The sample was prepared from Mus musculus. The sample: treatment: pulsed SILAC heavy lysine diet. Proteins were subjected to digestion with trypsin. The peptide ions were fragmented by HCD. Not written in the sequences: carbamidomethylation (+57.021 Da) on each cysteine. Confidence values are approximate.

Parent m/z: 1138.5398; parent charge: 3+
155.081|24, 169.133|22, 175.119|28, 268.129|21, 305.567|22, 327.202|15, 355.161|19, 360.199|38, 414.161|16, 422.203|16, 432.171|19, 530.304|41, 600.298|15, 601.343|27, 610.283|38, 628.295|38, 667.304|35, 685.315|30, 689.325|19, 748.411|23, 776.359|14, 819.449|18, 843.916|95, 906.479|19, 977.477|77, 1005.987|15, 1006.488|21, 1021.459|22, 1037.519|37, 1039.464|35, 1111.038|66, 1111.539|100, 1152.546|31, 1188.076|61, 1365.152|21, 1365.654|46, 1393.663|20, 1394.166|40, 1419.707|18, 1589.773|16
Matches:
1. SGETGPVGPP(+15.99)GSPGPP(+15.99)GPP(+15.99)GPP(+15.99)GPGIDMSAFAGLGQR [50%]
2. SGETGPVGPP(+15.99)GSP(+15.99)GPPGPP(+15.99)GPP(+15.99)GPGIDMSAFAGLGQR [10%]
3. other [40%]
Localization is not certain.
Observed mass: 3412.598 Da
Labelled peaks (top candidate): [(1111.54, "y23^2+ isotope"), (843.92, "y17^2+"), (977.48, "y20^2+"), (1111.04, "y23^2+"), (1188.08, "y25^2+"), (1365.65, "y29^2+ isotope"), (530.30, "y5"), (1394.17, "y30^2+ isotope"), (628.30, "b7"), (610.28, "b7-18"), (360.20, "y3"), (1037.52, "y10"), (1039.46, "b12"), (667.30, "b8-18"), (1152.55, "y11"), (685.32, "b8"), (175.12, "y1"), (601.34, "y6"), (155.08, "int GP"), (748.41, "y7"), (1021.46, "b12-18"), (268.13, "int GPP(+15.99)"), (1365.15, "y29^2+"), (1006.49, "y21^2+ isotope"), (1393.66, "y30^2+"), (432.17, "b5"), (355.16, "int PP(+15.99)GS"), (906.48, "y9"), (1419.71, "y14"), (819.45, "y8"), (422.20, "int PGPP(+15.99)G"), (1589.77, "y16"), (414.16, "b5-18"), (600.30, "a7"), (1005.99, "y21^2+")]